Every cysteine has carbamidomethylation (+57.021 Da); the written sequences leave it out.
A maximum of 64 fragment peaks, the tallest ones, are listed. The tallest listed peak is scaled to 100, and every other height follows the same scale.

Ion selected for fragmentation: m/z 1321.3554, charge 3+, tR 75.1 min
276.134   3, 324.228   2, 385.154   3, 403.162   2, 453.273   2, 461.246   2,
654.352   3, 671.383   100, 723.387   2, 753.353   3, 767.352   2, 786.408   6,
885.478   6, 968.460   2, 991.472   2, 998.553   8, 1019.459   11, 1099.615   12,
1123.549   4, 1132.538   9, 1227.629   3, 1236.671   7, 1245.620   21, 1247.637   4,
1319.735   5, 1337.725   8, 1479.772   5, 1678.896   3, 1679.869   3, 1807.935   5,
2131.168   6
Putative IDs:
1. SFFQAATEHLLPM[+15.9949]GTALPLLEAQAATHTLVDPITGQR [good, 90%]
PTMs: oxidation on M13
Chemical formula: C177H281N47O54S
Calculated mass: 3961.0408 Da
Mass error: +0.9 ppm
Share of listed intensity explained: 89%
Cleavages seen: 16 of 36
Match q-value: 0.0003
Source protein: Epiplakin (EPPK1, P58107)
Residues: 300-336
Measured neutral mass: 3961.044 Da
Order taken from the database: S1-T7, E8-H9, P12-L17, P18-L20, A22-Q23, P32-I33, T34-R37
Annotation:
| m/z | ion |
|---|---|
| 461.246 | y4 |
| 671.383 | y6 |
| 786.408 | y7 |
| 885.478 | y8 |
| 998.553 | y9 |
| 1099.615 | y10 |
| 1236.671 | y11 |
| 1337.725 | y12 |
| 1479.772 | y14 |
| 1678.896 | y16 |
| 1807.935 | y17 |
| 2131.168 | y20 |
| 753.353 | b7 |
| 1019.459 | b9 |
| 1132.538 | b10 |
| 1245.620 | b11 |
| 654.352 | y6-NH3 |
| 1227.629 | b11-H2O |
| 276.134 | FQ internal |
| 324.228 | LLP internal |
| 403.162 | PM[+15.9949]GT internal |
| 453.273 | PLLE internal |

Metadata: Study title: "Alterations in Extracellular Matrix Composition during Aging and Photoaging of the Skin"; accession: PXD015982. Sample organism: Homo sapiens. Conditions of this sample: material: skin, inner arm (sun-protected). Digest: trypsin. Spectra from LTQ Orbitrap Velos.